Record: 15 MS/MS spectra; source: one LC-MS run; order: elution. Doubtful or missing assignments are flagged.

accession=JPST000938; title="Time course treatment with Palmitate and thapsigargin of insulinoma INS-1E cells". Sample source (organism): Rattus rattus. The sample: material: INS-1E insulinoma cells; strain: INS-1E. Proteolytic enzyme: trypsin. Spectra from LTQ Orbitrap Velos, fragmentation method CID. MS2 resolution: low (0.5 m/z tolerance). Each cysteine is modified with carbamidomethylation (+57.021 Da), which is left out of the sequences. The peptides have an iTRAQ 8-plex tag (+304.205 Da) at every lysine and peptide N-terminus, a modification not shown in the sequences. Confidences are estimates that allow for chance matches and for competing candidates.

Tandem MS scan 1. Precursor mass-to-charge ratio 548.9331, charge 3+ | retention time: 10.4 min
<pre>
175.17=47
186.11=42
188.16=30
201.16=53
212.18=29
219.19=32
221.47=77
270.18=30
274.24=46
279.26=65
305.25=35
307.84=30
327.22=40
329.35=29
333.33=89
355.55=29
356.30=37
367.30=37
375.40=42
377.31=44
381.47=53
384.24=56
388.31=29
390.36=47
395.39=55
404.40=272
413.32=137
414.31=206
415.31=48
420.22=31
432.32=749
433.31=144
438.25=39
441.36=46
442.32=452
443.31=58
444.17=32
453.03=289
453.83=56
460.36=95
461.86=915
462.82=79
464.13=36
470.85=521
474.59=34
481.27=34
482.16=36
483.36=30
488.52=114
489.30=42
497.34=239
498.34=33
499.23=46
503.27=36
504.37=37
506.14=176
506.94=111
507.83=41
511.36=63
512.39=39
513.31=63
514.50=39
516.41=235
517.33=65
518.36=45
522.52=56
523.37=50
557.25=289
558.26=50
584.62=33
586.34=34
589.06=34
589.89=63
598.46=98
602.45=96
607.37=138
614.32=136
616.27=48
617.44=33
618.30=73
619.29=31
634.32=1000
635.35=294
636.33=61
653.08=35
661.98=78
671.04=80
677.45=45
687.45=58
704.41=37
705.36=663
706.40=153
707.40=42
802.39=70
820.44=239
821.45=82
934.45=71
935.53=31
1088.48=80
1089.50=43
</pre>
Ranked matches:
1) HN(deam)GPNDASDGTVR [highly likely, 95%]
Marked peaks: 175.17 -> y_1 | 274.24 -> y_2 | 413.32 -> b_5++ | 414.31 -> a_1 | 432.32 -> y_4 | 433.31 -> y_4 M+1 | 442.32 -> b_1 | 443.31 -> b_1 M+1 | 461.86 -> b_6-H2O++ | 470.85 -> b_6++ | 497.34 -> b_7-H2O++ | 506.14 -> b_7++ | 516.41 -> y_10++ | 557.25 -> b_2 | 558.26 -> b_2 M+1 | 586.34 -> a_3 | 598.46 -> b_9-H2O++ | 602.45 -> y_12++ | 607.37 -> b_9++ | 614.32 -> b_3 | 634.32 -> y_6 | 635.35 -> y_6 M+1 | 705.36 -> y_7 | 706.40 -> y_7 M+1 | 820.44 -> y_8 | 821.45 -> y_8 M+1 | 934.45 -> y_9 | 935.53 -> y_9 M+1 | 1088.48 -> y_11 | 1089.50 -> y_11 M+1

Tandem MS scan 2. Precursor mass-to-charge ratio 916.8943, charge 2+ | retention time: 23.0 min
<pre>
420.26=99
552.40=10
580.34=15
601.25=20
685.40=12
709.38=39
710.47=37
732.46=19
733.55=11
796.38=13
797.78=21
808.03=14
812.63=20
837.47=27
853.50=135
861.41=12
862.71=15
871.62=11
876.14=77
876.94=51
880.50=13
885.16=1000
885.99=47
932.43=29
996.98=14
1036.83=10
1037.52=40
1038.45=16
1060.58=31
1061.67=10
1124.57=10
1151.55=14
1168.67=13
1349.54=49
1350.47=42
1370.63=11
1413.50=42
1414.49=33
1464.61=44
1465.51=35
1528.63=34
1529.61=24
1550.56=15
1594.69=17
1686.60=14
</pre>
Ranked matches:
1) DCEQAENW(diox)M(ox)AAR [about even, 40%]
Marked peaks: 420.26 -> b_1 | 580.34 -> b_2 | 709.38 -> b_3 | 837.47 -> b_4 | 1037.52 -> b_6 | 1038.45 -> b_6 M+1 | 1151.55 -> b_7 | 1413.50 -> y_11 | 1414.49 -> y_11 M+1

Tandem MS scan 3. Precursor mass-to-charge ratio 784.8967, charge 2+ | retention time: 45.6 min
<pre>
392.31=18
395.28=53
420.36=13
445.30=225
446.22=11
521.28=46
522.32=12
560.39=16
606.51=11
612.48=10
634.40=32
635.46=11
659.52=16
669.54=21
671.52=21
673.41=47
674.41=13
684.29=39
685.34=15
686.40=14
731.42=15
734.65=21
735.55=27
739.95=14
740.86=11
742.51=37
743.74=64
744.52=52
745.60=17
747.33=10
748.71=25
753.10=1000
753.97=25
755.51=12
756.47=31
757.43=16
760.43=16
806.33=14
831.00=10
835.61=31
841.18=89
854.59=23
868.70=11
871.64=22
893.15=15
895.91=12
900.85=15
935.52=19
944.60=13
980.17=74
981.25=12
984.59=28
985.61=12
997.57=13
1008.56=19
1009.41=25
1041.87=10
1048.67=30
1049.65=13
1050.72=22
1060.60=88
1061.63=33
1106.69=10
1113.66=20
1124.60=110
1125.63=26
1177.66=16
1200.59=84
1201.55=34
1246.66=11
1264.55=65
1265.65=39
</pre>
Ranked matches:
1) SELEM(ox)VN(deam)GNVR [almost certain, 99%]
Marked peaks: 445.30 -> y_4 | 446.22 -> y_4 M+1 | 521.28 -> b_2 | 522.32 -> b_2 M+1 | 634.40 -> b_3 | 635.46 -> b_3 M+1 | 735.55 -> a_4 | 1048.67 -> y_9 | 1049.65 -> y_9 M+1 | 1124.60 -> b_7 | 1125.63 -> b_7 M+1

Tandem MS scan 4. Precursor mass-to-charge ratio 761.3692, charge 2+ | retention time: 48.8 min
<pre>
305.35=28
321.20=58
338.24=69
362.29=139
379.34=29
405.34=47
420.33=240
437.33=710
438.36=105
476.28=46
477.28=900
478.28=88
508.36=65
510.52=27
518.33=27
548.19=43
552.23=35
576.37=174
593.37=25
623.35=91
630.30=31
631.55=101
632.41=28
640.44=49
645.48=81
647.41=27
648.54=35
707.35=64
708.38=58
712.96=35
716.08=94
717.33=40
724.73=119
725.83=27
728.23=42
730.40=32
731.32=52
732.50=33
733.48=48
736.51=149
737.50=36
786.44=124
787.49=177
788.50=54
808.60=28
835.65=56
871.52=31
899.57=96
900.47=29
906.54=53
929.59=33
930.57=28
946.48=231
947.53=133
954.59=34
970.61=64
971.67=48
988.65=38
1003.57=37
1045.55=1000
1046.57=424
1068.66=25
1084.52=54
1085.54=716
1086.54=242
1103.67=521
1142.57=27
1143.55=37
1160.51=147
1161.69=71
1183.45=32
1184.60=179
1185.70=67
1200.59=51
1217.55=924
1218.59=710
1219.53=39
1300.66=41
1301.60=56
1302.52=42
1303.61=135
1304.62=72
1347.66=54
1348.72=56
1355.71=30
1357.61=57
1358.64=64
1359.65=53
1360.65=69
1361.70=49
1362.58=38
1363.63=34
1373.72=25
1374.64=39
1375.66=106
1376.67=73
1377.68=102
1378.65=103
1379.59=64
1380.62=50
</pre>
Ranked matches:
1) GDVCYADVYR [almost certain, 99%]
Marked peaks: 321.20 -> y_2-NH3 | 338.24 -> y_2 | 362.29 -> b_1 | 420.33 -> y_3-NH3 | 437.33 -> y_3 | 438.36 -> y_3 M+1 | 477.28 -> b_2 | 478.28 -> b_2 M+1 | 576.37 -> b_3 | 623.35 -> y_5 | 736.51 -> b_4 | 737.50 -> b_4 M+1 | 786.44 -> y_6 | 871.52 -> a_5 | 899.57 -> b_5 | 900.47 -> b_5 M+1 | 946.48 -> y_7 | 947.53 -> y_7 M+1 | 970.61 -> b_6 | 971.67 -> b_6 M+1 | 1045.55 -> y_8 | 1046.57 -> y_8 M+1 | 1085.54 -> b_7 | 1086.54 -> b_7 M+1 | 1142.57 -> y_9-H2O | 1143.55 -> y_9-NH3 | 1160.51 -> y_9 | 1161.69 -> y_9 M+1 | 1184.60 -> b_8 | 1185.70 -> b_8 M+1 | 1347.66 -> b_9 | 1348.72 -> b_9 M+1

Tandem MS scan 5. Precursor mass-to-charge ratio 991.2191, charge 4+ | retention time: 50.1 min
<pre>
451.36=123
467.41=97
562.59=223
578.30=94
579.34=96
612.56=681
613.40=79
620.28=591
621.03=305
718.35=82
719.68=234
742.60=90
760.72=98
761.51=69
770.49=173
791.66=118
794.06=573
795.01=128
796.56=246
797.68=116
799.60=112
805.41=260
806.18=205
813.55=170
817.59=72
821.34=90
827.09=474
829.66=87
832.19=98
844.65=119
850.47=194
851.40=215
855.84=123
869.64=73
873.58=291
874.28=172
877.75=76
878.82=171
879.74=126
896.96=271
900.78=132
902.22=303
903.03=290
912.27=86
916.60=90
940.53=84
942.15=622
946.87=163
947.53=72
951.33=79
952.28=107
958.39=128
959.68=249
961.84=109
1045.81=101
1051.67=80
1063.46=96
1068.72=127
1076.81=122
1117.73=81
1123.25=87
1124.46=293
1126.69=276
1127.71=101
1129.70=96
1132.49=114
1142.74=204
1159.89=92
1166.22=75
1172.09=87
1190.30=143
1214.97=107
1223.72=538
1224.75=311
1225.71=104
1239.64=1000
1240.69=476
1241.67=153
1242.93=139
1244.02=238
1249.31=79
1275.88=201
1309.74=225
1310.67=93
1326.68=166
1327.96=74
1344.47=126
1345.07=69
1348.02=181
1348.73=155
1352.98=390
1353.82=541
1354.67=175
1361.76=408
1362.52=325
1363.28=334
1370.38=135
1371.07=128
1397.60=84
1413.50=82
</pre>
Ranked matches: not identified

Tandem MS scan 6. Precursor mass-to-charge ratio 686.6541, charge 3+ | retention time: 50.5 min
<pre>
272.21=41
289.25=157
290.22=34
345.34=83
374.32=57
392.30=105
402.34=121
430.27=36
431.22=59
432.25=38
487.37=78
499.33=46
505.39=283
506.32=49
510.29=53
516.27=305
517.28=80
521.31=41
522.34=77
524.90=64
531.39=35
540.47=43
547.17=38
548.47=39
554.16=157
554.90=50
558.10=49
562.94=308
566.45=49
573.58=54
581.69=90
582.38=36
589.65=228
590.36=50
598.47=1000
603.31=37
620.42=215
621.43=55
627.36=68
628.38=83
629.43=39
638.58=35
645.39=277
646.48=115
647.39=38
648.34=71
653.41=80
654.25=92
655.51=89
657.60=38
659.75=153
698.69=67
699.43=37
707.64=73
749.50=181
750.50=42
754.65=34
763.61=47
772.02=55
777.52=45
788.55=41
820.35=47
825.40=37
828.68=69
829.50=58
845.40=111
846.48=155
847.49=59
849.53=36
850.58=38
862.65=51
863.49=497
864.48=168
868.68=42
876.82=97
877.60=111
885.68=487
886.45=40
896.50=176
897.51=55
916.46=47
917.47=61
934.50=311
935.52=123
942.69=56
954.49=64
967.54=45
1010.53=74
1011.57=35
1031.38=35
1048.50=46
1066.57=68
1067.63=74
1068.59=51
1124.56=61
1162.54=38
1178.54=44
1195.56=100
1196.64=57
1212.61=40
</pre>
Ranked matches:
1) SIDEM(ox)NNAW(diox)ENLNR [highly likely, 90%]
Marked peaks: 272.21 -> y_2-NH3 | 289.25 -> y_2 | 392.30 -> b_1 | 402.34 -> y_3 | 487.37 -> b_2-H2O | 499.33 -> y_4-NH3 | 505.39 -> b_2 | 506.32 -> b_2 M+1 | 516.27 -> y_4 | 517.28 -> y_4 M+1 | 524.90 -> y_8++ | 562.94 -> b_7++ | 581.69 -> y_9++ | 598.47 -> b_8++ | 620.42 -> b_3 | 621.43 -> b_3 M+1 | 627.36 -> y_5-H2O | 628.38 -> y_5-NH3 | 629.43 -> y_5-NH3 M+1 | 645.39 -> y_5 | 646.48 -> y_5 M+1 | 655.51 -> y_10++ | 749.50 -> b_4 | 750.50 -> b_4 M+1 | 777.52 -> y_12++ | 845.40 -> y_6-H2O | 846.48 -> y_6-NH3 | 847.49 -> y_6-NH3 M+1 | 863.49 -> y_6 | 864.48 -> y_6 M+1 | 885.68 -> b_12++ | 896.50 -> b_5 | 897.51 -> b_5 M+1 | 934.50 -> y_7 | 935.52 -> y_7 M+1 | 1010.53 -> b_6 | 1011.57 -> b_6 M+1 | 1048.50 -> y_8 | 1124.56 -> b_7 | 1162.54 -> y_9 | 1195.56 -> b_8 | 1196.64 -> b_8 M+1

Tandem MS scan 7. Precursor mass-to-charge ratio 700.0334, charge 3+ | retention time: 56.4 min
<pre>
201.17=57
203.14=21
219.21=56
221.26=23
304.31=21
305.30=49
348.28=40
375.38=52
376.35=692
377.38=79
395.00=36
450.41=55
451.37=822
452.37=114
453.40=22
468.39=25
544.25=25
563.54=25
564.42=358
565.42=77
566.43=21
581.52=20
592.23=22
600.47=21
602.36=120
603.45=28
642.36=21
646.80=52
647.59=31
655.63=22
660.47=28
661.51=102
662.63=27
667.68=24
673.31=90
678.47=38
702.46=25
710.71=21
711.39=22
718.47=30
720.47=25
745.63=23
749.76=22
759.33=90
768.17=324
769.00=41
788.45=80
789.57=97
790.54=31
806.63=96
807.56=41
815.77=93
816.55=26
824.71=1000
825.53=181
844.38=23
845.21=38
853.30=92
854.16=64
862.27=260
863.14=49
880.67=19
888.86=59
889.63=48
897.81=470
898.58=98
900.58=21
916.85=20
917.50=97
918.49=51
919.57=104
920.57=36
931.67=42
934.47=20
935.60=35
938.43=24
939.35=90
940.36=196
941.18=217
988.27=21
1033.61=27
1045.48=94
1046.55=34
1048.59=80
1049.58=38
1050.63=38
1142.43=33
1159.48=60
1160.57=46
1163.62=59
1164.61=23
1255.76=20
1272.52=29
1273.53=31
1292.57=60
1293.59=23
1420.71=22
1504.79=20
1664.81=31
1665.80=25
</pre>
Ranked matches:
1) APEVW(diox)EDEQNLK [highly likely, 90%]
Marked peaks: 348.28 -> a_1 | 376.35 -> b_1 | 377.38 -> b_1 M+1 | 451.37 -> y_1 | 452.37 -> y_1 M+1 | 564.42 -> y_2 | 565.42 -> y_2 M+1 | 602.36 -> b_3 | 603.45 -> b_3 M+1 | 660.47 -> y_3-H2O | 661.51 -> y_3-NH3 | 662.63 -> y_3-NH3 M+1 | 678.47 -> y_3 | 759.33 -> b_10-H2O++ or b_10-NH3++ | 768.17 -> b_10++ | 788.45 -> y_4-H2O | 789.57 -> y_4-NH3 | 790.54 -> y_4-NH3 M+1 | 806.63 -> y_4 | 807.56 -> y_4 M+1 | 824.71 -> b_11++ | 853.30 -> y_11-H2O++ or y_11-NH3++ | 862.27 -> y_11++ | 917.50 -> y_5-H2O | 918.49 -> y_5-H2O M+1 | 919.57 -> b_5 | 920.57 -> b_5 M+1 | 935.60 -> y_5 | 1033.61 -> y_6-NH3 | 1048.59 -> b_6 | 1049.58 -> b_6 M+1 | 1050.63 -> y_6 | 1163.62 -> b_7 | 1164.61 -> b_7 M+1 | 1292.57 -> b_8 | 1293.59 -> b_8 M+1 | 1420.71 -> b_9

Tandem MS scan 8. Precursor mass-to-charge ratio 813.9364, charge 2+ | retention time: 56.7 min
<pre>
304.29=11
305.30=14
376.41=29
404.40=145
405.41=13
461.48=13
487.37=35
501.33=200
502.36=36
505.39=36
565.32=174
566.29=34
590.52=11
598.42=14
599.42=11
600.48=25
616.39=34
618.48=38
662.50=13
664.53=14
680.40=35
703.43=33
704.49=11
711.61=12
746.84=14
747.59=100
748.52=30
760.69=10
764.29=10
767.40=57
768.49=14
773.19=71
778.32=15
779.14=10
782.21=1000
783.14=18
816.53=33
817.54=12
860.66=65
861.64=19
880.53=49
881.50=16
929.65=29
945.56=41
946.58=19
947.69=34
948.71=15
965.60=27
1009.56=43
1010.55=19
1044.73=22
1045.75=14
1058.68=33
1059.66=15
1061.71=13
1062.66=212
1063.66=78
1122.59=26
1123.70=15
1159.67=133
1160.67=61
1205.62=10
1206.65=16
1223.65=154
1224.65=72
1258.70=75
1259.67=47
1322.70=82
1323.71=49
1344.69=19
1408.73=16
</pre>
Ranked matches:
1) VTLELSN(deam)GSM(ox)VR [almost certain, 98%]
Marked peaks: 376.41 -> a_1 | 404.40 -> b_1 | 405.41 -> b_1 M+1 | 487.37 -> b_2-H2O | 505.39 -> b_2 | 565.32 -> y_5 | 566.29 -> y_5 M+1 | 600.48 -> b_3-H2O | 618.48 -> b_3 | 680.40 -> y_6 | 747.59 -> b_4 | 748.52 -> b_4 M+1 | 767.40 -> y_7 | 768.49 -> y_7 M+1 | 860.66 -> b_5 | 861.64 -> b_5 M+1 | 880.53 -> y_8 | 881.50 -> y_8 M+1 | 929.65 -> b_6-H2O | 947.69 -> b_6 | 948.71 -> b_6 M+1 | 1009.56 -> y_9 | 1010.55 -> y_9 M+1 | 1044.73 -> b_7-H2O | 1045.75 -> b_7-H2O M+1 | 1062.66 -> b_7 | 1063.66 -> b_7 M+1 | 1122.59 -> y_10 | 1123.70 -> y_10 M+1 | 1223.65 -> y_11 | 1224.65 -> y_11 M+1

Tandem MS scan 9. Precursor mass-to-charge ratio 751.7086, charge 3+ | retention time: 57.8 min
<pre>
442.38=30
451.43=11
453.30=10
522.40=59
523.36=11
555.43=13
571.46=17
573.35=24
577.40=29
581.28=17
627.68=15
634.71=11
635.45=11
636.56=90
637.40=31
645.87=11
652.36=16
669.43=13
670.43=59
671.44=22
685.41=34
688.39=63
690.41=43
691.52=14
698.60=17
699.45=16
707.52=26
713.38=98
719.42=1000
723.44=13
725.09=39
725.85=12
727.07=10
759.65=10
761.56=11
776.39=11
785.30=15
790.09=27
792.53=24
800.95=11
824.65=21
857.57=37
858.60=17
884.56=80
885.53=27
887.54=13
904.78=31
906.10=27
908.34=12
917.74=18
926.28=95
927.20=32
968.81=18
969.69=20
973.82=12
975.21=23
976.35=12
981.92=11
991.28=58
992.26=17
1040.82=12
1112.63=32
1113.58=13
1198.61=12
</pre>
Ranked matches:
1) HLDVDLDRQS(ph)LSSIDR [highly likely, 90%]
Marked peaks: 442.38 -> b_1 | 522.40 -> y_9-H3PO4++ | 577.40 -> y_5 | 636.56 -> y_11-H3PO4++ | 670.43 -> b_3 | 671.44 -> b_3 M+1 | 685.41 -> y_11++ | 690.41 -> y_6 | 691.52 -> y_6 M+1 | 719.42 -> prec-H3PO4+++ | 790.09 -> b_11-H3PO4++ | 792.53 -> y_13++ | 884.56 -> b_5 | 885.53 -> b_5 M+1 | 887.54 -> y_8-H3PO4 | 926.28 -> b_13++ | 991.28 -> b_15-H3PO4++ | 1112.63 -> b_7 | 1113.58 -> b_7 M+1

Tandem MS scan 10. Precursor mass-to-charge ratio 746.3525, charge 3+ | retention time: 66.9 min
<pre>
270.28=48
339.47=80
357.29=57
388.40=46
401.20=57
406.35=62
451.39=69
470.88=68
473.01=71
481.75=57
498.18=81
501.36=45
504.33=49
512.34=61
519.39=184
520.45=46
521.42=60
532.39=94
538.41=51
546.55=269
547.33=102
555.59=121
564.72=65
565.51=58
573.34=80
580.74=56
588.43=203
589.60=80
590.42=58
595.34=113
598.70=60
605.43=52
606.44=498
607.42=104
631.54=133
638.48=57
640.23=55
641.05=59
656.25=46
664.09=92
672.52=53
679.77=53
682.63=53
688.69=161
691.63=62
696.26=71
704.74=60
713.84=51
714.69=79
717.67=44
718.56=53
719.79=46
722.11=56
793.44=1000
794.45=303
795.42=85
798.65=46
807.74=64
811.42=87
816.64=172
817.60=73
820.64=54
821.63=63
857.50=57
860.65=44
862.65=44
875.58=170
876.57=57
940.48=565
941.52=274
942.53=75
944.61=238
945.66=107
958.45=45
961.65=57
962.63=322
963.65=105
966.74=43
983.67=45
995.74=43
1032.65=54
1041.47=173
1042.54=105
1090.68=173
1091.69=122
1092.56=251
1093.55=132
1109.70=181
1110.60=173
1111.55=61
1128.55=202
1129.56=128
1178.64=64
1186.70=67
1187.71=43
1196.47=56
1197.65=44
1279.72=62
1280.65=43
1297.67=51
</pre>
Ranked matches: unknown

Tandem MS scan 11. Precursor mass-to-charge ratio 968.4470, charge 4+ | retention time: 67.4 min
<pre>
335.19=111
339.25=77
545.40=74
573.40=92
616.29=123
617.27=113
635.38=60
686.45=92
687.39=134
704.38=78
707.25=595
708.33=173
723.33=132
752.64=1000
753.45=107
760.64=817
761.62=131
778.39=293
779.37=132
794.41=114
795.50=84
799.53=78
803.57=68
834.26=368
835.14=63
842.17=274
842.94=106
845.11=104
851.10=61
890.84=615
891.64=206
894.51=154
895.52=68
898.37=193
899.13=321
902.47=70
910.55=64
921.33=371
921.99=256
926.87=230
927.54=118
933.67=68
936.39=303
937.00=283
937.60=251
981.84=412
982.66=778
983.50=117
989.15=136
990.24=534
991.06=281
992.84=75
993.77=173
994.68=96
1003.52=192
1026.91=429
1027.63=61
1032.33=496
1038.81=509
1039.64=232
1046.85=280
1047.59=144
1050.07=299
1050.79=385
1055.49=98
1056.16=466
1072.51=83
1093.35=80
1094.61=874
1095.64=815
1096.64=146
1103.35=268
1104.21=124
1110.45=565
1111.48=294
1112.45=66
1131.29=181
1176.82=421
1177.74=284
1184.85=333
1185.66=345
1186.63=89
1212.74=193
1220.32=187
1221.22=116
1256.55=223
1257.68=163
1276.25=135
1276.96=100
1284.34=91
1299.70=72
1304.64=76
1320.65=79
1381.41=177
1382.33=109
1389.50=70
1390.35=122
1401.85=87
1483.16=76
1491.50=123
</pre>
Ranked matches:
1) NSECVAEP(ox)IQAYIIPSGDAHQSEYIAPCDCR [less likely, 30%]
2) NSECVAEPIQAYIIP(ox)SGDAHQSEYIAPCDCR [less likely, 5%]
The fragments leave the site open.
Marked peaks (first sequence): 335.19 -> y_2 | 635.38 -> b_3 | 707.25 -> y_5 | 708.33 -> y_5 M+1 | 778.39 -> y_6 | 779.37 -> y_6 M+1 | 894.51 -> b_5 | 895.52 -> b_5 M+1 | 933.67 -> y_16++ | 981.84 -> y_17++ | 1003.52 -> b_15++ | 1038.81 -> y_18++ | 1094.61 -> b_7 | 1176.82 -> y_20++ | 1276.25 -> y_22++ | 1320.65 -> b_9 | 1389.50 -> y_24++

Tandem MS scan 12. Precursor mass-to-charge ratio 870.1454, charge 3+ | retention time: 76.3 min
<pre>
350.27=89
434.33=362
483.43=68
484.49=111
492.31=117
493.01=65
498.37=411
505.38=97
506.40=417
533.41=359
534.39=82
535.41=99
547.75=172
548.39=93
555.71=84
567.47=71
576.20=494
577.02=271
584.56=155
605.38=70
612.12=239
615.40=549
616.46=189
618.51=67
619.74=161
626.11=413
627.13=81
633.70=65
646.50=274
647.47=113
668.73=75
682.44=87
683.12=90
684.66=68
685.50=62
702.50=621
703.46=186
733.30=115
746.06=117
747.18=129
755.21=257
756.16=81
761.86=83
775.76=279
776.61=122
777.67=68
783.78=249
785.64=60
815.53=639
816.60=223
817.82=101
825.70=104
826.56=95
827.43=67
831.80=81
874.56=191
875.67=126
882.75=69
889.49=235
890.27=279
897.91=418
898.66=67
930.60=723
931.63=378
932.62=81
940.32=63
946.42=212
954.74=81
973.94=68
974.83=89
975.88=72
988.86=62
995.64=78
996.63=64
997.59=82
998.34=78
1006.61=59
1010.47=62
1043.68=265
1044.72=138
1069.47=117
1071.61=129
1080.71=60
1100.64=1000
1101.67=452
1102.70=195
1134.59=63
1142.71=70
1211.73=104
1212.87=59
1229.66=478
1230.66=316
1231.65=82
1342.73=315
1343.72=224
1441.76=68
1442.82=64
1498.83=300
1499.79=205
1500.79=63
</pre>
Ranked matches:
1) EVLP(ox)DHVGVLEGIDLSPEITR [more likely than not, 65%]
2) EVLPDH(ox)VGVLEGIDLSPEITR [less likely, 5%]
The fragments leave the site open.
Marked peaks (first sequence): 434.33 -> b_1 | 505.38 -> a_2 | 506.40 -> b_6++ | 533.41 -> b_2 | 534.39 -> b_2 M+1 | 584.56 -> b_8++ | 615.40 -> y_5 | 616.46 -> y_5 M+1 | 618.51 -> a_3 | 646.50 -> b_3 | 647.47 -> b_3 M+1 | 702.50 -> y_6 | 703.46 -> y_6 M+1 | 746.06 -> b_11-H2O++ | 755.21 -> b_11++ | 783.78 -> b_12++ | 815.53 -> y_7 | 816.60 -> y_7 M+1 | 874.56 -> b_5 | 875.67 -> b_5 M+1 | 897.91 -> b_14++ | 930.60 -> y_8 | 931.63 -> y_8 M+1 | 997.59 -> b_16++ | 1043.68 -> y_9 | 1044.72 -> y_9 M+1 | 1100.64 -> y_10 | 1101.67 -> y_10 M+1 | 1211.73 -> y_11-H2O | 1212.87 -> y_11-H2O M+1 | 1229.66 -> y_11 | 1230.66 -> y_11 M+1 | 1342.73 -> y_12 | 1343.72 -> y_12 M+1 | 1441.76 -> y_13 | 1442.82 -> y_13 M+1 | 1498.83 -> y_14 | 1499.79 -> y_14 M+1

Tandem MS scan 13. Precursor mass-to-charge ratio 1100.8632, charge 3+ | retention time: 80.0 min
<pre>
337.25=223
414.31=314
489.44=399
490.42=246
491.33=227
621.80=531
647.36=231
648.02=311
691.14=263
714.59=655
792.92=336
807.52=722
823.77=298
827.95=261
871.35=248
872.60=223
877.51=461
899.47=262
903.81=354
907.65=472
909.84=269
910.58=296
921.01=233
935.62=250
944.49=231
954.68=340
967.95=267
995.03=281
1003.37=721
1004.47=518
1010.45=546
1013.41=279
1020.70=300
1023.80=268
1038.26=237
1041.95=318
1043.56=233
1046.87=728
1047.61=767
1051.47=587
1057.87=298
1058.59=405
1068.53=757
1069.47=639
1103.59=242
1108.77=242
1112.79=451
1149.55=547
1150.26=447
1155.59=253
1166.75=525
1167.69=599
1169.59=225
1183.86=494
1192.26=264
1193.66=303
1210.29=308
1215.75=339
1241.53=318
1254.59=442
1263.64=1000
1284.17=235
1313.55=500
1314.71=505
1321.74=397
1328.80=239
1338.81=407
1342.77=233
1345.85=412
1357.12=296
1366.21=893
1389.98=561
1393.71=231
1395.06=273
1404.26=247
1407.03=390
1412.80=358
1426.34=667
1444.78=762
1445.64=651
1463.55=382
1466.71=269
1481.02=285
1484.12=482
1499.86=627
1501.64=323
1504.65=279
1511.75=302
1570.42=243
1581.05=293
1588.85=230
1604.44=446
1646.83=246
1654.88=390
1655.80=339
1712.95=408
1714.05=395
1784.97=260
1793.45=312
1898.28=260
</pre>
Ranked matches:
1) TEAEAASMVSM(diox)PLYAVM(ox)YPVFNELER [less likely, 30%]
2) TEAEAASM(diox)VSMPLYAVM(ox)YPVFNELER [less likely, 10%]
The fragments leave the site open.
Marked peaks (first sequence): 807.52 -> y_6 | 827.95 -> b_13++ | 877.51 -> b_6 | 909.84 -> b_14++ | 1010.45 -> y_16++ | 1103.59 -> y_18++ | 1149.55 -> b_18++ | 1166.75 -> y_9 | 1313.55 -> y_10 | 1314.71 -> y_10 M+1 | 1412.80 -> y_11 | 1444.78 -> b_11 | 1445.64 -> b_11 M+1 | 1466.71 -> y_12-NH3 | 1646.83 -> y_13 | 1654.88 -> b_13 | 1655.80 -> b_13 M+1

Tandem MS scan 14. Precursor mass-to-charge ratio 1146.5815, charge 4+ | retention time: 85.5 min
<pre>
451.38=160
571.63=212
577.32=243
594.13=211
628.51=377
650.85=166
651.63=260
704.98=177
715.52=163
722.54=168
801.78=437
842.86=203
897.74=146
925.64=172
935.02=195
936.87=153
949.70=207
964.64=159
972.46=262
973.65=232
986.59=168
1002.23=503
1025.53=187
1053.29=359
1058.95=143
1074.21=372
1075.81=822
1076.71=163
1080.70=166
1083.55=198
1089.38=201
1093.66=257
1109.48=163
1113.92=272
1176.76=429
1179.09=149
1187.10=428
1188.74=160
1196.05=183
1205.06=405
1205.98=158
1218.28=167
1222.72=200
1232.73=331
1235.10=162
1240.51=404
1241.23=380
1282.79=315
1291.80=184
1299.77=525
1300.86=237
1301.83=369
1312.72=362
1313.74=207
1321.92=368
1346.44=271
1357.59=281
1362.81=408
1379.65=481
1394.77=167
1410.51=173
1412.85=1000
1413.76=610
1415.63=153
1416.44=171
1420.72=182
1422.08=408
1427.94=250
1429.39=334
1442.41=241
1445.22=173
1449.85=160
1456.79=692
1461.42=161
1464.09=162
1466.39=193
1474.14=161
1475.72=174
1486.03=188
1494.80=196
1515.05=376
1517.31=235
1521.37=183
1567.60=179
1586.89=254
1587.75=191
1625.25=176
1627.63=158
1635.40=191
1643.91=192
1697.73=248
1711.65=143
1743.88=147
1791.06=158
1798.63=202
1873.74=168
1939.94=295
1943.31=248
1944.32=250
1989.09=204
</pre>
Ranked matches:
1) SGTIFDN(deam)FLITNDEAYAEEFGNETWGVTKAAEK selected as M+2 [about even, 50%]
2) SGTIFDNFLITN(deam)DEAYAEEFGNETWGVTKAAEK selected as M+2 [less likely, 15%]
3) SGTIFDNFLITNDEAYAEEFGN(deam)ETWGVTKAAEK selected as M+2 [less likely, 5%]
Marked peaks (first sequence): 451.38 -> y_1 | 628.51 -> y_6++ | 722.54 -> y_4 | 925.64 -> b_6 | 1080.70 -> b_17-H2O++ | 1394.77 -> y_8-NH3 | 1442.41 -> b_23++ | 1515.05 -> b_11 | 1697.73 -> y_25++ | 1743.88 -> b_13

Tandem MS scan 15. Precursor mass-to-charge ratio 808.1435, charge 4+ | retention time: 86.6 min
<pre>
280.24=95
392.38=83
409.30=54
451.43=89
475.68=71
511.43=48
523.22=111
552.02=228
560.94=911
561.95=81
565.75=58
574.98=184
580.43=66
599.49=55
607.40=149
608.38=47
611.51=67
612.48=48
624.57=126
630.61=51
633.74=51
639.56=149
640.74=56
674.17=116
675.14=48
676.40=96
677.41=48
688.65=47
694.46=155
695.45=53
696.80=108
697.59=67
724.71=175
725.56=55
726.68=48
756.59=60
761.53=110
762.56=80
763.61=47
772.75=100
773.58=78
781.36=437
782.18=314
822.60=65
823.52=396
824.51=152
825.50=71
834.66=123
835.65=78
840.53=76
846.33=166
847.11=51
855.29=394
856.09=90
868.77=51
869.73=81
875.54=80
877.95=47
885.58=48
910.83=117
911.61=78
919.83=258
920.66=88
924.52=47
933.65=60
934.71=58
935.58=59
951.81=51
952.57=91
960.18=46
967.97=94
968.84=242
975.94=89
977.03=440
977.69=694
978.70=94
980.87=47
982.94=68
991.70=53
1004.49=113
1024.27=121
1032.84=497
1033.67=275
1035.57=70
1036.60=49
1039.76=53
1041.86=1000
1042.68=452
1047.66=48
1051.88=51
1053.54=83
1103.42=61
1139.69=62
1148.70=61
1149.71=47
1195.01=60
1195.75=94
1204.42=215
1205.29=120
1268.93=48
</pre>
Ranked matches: none found